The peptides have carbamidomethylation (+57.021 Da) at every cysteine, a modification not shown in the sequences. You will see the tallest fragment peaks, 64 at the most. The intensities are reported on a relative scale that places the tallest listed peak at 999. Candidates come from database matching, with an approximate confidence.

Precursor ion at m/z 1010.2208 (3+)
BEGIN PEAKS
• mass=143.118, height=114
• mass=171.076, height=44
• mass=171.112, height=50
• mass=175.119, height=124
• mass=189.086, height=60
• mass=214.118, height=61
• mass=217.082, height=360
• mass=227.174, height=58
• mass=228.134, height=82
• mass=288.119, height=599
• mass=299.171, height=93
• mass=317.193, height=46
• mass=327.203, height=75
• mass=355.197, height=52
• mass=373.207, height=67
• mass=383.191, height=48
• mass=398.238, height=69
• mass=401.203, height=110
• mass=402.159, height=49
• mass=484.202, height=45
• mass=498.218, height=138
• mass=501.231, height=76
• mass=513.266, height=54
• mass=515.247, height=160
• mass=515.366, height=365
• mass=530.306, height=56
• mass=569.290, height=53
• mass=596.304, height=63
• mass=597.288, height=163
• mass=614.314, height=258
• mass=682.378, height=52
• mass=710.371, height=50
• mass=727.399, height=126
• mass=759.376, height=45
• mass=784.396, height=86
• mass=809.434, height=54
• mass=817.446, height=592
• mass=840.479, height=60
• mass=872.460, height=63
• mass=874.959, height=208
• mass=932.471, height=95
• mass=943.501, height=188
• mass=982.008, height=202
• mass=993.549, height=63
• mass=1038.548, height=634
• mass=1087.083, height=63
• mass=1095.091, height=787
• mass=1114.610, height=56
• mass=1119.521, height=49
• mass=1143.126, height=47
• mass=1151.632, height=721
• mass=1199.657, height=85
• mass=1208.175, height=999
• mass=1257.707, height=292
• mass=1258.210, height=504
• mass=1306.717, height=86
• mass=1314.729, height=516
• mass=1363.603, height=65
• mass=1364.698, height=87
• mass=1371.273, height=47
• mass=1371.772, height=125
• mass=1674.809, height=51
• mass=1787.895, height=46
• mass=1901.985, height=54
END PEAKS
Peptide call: TDALNVLLIIVDDLRPSLGCYGDKLVR
Assignment confidence: 99%
Modified residues: only the fixed ones
Elemental formula: C134H226N36O41S
Calculated mass: 3027.6427 Da
Error: -0.7 ppm
Intensity explained: 87%
Protein: Iduronate 2-sulfatase (IDS, P22304)
Position in protein: 34-60
Taxon: Homo sapiens
Observed mass: 3027.641 Da
Residues the ladder does not order: T1-D2, L14-R15, P16-D23, K24-V26
Peak annotations: 1208.175 y21++ | 1095.091 y19++ | 1151.632 y20++ | 1038.548 y18++ | 288.119 b3 | 817.446 y14++ | 1314.729 y23++ | 1258.210 y22++ 13C | 515.366 y4 | 217.082 b2 | 1257.707 y22++ | 614.314 b6 | 874.959 y15++ | 982.008 y17++ | 597.288 b6-NH3 | 515.247 b5 | 498.218 b5-NH3 | 727.399 b7 | 1371.772 y24++ 13C | 175.119 y1 | 143.118 int(LG-CO) | 401.203 b4 | 932.471 y16++ | 299.171 int(ALN) | 1364.698 y12 | 1199.657 y21-NH3++ | 228.134 int(LN) | 327.203 int(LNV) | 398.238 int(ALNV) | 373.207 a4 | 596.304 b6-H2O | 214.118 int(NV) | 840.479 b8 | 189.086 a2 | 227.174 int(LL) | 355.197 int(PSLG) | 171.112 int(LG) | 710.371 b7-NH3 | 383.191 b4-H2O | 1143.126 y20-NH3++ | 1371.273 y24++

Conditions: Species sampled: Homo sapiens. Sample details: clinical group: histologically normal; time: adult; material: natural killer cells; extract: basic reversed-phase peptide fractionation; method: basic reversed-phase fractionation, LTQ Orbitrap Elite; fraction: 02. Fragmentation technique: HCD.